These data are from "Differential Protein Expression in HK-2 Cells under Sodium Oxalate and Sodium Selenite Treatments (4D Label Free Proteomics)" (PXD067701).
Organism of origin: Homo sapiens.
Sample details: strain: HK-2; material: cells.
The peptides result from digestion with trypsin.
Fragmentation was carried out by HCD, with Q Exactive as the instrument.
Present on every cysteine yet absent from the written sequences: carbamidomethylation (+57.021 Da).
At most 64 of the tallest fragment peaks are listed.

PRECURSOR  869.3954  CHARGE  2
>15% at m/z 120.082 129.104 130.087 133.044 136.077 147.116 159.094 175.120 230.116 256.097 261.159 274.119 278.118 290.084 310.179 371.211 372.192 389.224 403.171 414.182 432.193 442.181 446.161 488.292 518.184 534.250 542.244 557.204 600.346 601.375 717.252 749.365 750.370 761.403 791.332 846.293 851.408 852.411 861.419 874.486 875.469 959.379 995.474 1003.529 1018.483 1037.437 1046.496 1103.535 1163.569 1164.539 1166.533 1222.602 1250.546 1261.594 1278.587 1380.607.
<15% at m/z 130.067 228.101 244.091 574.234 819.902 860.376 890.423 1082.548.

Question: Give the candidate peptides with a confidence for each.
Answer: EGSWDCELCLVQNK
Conf.: firm, 99%

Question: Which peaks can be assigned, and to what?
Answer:
1278.587	y10
159.094	Imm-W
1163.569	y9
874.486	y7
761.403	y6
261.159	y2
488.292	y4
372.192	y3-17
129.104	y1-18
389.224	y3
601.375	y5
1003.529	y8
147.116	y1
557.204	b5-18
442.181	b4-18
959.379	b8-18
403.171	internal CEL
133.044	Imm-C(cam)
846.293	b7-18
256.097	b3-18
130.087	y1-17
860.376	prec-18^2+

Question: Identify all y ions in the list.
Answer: y1, y2, y3, y4, y5, y6, y7, y8, y9 and y10.

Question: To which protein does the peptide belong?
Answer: Nuclear pore complex protein Nup153 (NUP153, P49790), residues 852 to 865.